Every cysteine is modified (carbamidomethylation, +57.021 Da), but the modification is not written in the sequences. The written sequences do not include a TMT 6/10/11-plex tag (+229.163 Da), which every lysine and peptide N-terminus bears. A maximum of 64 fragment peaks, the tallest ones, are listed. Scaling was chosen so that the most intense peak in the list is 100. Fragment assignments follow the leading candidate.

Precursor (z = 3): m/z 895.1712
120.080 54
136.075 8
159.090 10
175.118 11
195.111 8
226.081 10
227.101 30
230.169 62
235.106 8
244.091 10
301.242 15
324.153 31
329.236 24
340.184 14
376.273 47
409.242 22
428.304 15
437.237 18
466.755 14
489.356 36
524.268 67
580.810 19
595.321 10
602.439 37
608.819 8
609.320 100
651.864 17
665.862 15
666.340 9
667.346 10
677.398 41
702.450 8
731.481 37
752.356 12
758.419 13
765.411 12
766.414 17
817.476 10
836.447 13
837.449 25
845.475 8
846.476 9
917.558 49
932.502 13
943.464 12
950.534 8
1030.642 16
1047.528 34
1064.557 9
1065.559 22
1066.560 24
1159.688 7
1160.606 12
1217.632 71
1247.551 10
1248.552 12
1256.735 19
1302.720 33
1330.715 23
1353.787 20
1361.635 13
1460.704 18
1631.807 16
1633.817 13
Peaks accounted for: 609.320 b7++; 1217.632 b7; 524.268 b5++; 230.169 whole tag; 917.558 y5; 376.273 y1; 677.398 y9++; 731.481 y4; 602.439 y3; 489.356 y2; 1047.528 b5; 1302.720 a8; 324.153 internal PPE; 227.101 internal PE; 1330.715 b8; 409.242 b3++; 1353.787 y9; 1256.735 y8; 580.810 b6++; 437.237 internal IPPE; 1030.642 y6; 665.862 b8++; 466.755 b4++; 340.184 internal PEI; 932.502 b4; 752.356 internal PPEIWE; 1160.606 b6; 817.476 b3; 159.090 imm(W); 195.111 internal PP; 702.450 b2; 1159.688 y7
Putative IDs:
1) KDDDDLGIPPEIWELLK (99%)
Theoretical neutral mass: 2682.5089 Da
Matched intensity: 67%
Bonds covered: 15 of 16
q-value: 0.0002
Observed mass: 2682.492 Da
Stretches of unproven order: K1-D2

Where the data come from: For digestion, trypsin was used. Acquired with HCD fragmentation.